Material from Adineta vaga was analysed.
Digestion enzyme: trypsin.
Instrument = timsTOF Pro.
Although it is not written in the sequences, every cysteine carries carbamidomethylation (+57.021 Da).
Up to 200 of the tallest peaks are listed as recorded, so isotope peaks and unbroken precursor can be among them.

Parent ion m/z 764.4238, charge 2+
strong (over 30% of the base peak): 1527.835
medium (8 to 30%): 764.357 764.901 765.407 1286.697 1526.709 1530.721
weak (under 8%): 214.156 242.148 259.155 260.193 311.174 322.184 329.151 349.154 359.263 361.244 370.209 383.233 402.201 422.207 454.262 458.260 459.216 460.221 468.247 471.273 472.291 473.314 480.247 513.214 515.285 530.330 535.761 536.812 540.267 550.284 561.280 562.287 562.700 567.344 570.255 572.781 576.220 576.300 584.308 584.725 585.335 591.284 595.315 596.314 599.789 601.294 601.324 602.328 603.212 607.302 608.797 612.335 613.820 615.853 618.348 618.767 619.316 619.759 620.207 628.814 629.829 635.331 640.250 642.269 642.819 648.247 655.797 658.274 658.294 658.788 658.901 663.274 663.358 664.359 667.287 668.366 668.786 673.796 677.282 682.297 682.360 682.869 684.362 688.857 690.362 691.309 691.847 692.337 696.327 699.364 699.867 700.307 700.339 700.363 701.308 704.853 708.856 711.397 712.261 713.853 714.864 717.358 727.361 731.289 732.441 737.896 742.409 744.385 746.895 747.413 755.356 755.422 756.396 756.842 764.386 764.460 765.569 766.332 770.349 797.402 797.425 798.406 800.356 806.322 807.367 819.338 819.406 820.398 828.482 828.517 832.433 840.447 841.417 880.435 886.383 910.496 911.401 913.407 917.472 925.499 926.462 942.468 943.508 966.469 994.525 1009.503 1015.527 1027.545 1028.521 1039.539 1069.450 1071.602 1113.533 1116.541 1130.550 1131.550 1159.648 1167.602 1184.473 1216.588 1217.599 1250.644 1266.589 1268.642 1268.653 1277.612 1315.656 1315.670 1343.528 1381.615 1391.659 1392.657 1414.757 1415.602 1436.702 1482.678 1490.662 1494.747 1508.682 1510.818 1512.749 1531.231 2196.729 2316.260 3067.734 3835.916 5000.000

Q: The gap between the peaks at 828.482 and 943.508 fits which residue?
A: Subtraction gives 115.026, which matches the residue mass of aspartate (D) (115.027).

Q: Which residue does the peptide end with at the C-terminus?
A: That is lysine (K).

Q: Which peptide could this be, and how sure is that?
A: LQGASKDPIEQTIK - high, 99%

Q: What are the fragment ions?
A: 214.156 a2 | 242.148 b2 | 260.193 y2 | 361.244 y3 | 370.209 b4 | 402.201 ASKD internal | 468.247 PIEQ internal | 584.308 b11++ | 585.335 b6 | 601.324 y5-NH3 | 618.348 y5 | 635.331 y12-NH3++ | 682.360 b7-H2O | 699.364 y13-NH3++ | 699.867 y13-NH3++ isotope | 755.422 prec-H2O++ | 797.425 b8 | 828.482 y7 | 910.496 b9 | 925.499 y8-H2O | 943.508 y8 | 1039.539 b10 | 1071.602 y9 | 1167.602 b11 | 1250.644 b12-H2O | 1268.653 b12 | 1286.697 y12 | 1414.757 y13 | 1527.835 prec

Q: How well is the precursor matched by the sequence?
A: Theoretical m/z = 764.4225, thus error = +1.7 ppm.

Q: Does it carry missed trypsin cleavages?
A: The missed-cleavage count is 1, with no cut after K6.

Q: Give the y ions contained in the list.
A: y2, y3, y5, y7, y8, y9, y12 and y13.

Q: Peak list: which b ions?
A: b2, b4, b6, b8, b9, b10, b11 and b12.